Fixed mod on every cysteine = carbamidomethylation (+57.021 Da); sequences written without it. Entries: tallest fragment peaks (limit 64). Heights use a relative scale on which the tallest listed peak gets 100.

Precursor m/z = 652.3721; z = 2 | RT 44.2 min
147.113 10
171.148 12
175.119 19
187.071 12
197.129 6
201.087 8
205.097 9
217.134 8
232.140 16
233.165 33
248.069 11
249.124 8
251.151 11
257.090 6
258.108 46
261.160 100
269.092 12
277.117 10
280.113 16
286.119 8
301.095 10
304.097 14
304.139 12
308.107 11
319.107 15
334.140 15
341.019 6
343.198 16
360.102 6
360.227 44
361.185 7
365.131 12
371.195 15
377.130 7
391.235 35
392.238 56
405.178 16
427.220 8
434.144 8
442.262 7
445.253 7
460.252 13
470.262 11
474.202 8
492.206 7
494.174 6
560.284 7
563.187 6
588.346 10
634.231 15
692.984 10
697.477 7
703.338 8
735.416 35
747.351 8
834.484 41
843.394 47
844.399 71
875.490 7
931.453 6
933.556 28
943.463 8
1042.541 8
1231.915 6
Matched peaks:
175.119: y1
232.140: y2
361.185: y3
460.252: y4
588.346: y5
735.416: y6
834.484: y7
933.556: y8
258.108: b3
371.195: b4
470.262: b5
343.198: a4
Ranked matches: {"AGEIVVFKVEGR": "firm"}
Explained intensity: 24%; Bonds covered: 9 of 11; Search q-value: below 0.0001; Organism: Bos taurus; Order not shown by the fragments: A1-E3

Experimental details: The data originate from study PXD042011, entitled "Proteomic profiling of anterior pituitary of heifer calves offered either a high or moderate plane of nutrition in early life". The origin of the sample is Bos taurus. The sample: material: anterior pituitary; time: 21 weeks of age. Digest: trypsin. Fragmentation by HCD; spectra measured on Q Exactive HF.